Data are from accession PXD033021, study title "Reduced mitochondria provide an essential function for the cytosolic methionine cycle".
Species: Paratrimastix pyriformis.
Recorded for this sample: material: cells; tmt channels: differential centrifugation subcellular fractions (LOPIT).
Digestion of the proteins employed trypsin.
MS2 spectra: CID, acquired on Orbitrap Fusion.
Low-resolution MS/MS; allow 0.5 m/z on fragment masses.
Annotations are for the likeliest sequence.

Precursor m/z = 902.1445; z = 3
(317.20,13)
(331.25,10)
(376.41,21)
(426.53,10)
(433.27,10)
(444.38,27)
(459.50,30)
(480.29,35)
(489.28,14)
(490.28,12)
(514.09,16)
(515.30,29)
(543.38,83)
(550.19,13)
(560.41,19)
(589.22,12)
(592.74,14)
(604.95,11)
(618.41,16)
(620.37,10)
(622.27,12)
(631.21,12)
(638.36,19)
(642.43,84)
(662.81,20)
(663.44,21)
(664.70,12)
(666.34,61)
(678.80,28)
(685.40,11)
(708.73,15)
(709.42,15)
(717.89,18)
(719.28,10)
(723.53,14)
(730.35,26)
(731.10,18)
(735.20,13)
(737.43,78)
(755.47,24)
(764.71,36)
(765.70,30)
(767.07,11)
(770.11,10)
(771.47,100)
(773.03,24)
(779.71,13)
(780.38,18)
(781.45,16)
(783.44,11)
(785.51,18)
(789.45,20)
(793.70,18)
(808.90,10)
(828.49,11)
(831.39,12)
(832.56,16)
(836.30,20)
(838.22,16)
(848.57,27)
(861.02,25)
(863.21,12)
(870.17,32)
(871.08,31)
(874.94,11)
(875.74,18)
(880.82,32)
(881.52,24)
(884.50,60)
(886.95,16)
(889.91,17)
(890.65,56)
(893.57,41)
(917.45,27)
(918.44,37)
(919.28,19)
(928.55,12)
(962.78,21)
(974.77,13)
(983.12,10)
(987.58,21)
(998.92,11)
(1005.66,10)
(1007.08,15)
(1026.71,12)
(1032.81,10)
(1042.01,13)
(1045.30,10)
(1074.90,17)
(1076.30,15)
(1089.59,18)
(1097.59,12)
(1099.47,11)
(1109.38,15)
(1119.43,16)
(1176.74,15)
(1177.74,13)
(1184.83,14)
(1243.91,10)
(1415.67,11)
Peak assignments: y1 (376.41); y2 (489.28); y4 (764.71); y6 (918.44); y7 (1032.81); y9 (1176.74); y15^2 (889.91); b1 (317.20); b2 (480.29); b7 (1026.71); b8 (1097.59); b9 (1184.83); b11 (1415.67); b11^2 (708.73); b13^2 (793.70); y6 M+1 (919.28); y9 M+1 (1177.74)
Shortlist:
* [+229.1629]-SYGNIYVASC[+57.0215]AIGSNPGQFLK[+229.1629] | 0.90
Molecular formula: C116[13C]8H192N28[15N]2O35S; Calculated mass: 2703.4096 Da; Precursor mass error: +0.8 ppm; Intensity explained: 15%; Neutral mass: 2703.412 Da; Termini: one end was not made by the enzyme